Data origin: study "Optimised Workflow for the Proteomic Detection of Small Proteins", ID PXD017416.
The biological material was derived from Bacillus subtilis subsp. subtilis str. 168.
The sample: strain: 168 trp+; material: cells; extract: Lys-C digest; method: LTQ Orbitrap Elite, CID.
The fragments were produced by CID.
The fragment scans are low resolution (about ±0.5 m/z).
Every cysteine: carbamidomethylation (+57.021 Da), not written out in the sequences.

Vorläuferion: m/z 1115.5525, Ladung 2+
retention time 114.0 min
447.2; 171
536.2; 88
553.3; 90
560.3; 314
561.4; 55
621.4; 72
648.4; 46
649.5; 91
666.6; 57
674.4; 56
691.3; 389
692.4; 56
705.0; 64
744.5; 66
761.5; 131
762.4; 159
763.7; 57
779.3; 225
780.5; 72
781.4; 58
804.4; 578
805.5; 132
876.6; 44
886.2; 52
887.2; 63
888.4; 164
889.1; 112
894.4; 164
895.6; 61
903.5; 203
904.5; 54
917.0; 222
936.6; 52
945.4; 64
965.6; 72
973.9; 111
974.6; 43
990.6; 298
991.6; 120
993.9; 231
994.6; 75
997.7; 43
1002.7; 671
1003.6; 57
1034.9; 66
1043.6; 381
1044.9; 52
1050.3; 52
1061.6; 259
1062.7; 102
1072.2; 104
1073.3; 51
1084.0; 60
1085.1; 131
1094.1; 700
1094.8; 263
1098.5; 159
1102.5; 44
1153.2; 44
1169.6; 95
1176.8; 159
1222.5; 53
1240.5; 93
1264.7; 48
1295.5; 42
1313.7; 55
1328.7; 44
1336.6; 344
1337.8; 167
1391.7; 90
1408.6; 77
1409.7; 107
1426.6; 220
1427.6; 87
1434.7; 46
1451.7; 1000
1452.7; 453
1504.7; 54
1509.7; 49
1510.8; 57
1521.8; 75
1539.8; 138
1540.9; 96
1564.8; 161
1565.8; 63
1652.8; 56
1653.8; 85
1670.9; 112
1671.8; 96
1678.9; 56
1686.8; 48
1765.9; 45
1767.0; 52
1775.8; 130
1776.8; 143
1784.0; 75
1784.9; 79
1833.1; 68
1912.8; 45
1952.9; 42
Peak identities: 447.2: y4, 560.3: y5 +L, 691.3: y6 +M, 804.4: y7 +L, 903.5: y8 +V, 990.6: y9 +S, 1061.6: y10 +A, 1176.8: y11 +D, 1336.6: y12 +C, 1451.7: y13 +D, 1564.8: y14 +I, 1775.8: y16 +PN, 888.4: y16++, 917.0: y17++ +G, 945.4: y18++ +G, 973.9: y19++ +G, 1002.7: y20++ +G, 779.3: b9, 894.4: b10 +D, 1169.6: b12 +CD, 1240.5: b13 +A, 1426.6: b15 +SV, 1539.8: b16 +L, 1670.9: b17 +M, 1912.8: b19 +LE, 674.4: y6-NH3, 1434.7: y13-NH3, 648.4: b8-H2O, 649.5: b8-NH3, 761.5: b9-H2O, 762.4: b9-NH3, 876.6: b10-H2O, 1222.5: b13-H2O, 1408.6: b15-H2O, 1409.7: b15-NH3, 1521.8: b16-H2O, 1652.8: b17-H2O, 1653.8: b17-NH3, 1765.9: b18-H2O, 561.4: y5 isotope, 692.4: y6 isotope, 780.5: b9 isotope, 805.5: y7 isotope, 895.6: b10 isotope, 904.5: y8 isotope, 991.6: y9 isotope, 1062.7: y10 isotope, 1337.8: y12 isotope, 1427.6: b15 isotope, 1452.7: y13 isotope, 1540.9: b16 isotope, 1565.8: y14 isotope, 1671.8: b17 isotope, 1767.0: b18-H2O isotope, 1776.8: y16 isotope
Peptide candidates:
* LLGGGGPNIDCDASVLMLENGK - 90%
Mods: only the fixed ones
Error: +6.0 ppm
Intensity explained: 68%
Bonds covered: 17 of 21
Source protein: Stress response protein SCP2 (yceC, P81100)
Position in protein: 42-63
Neutral mass: 2229.090 Da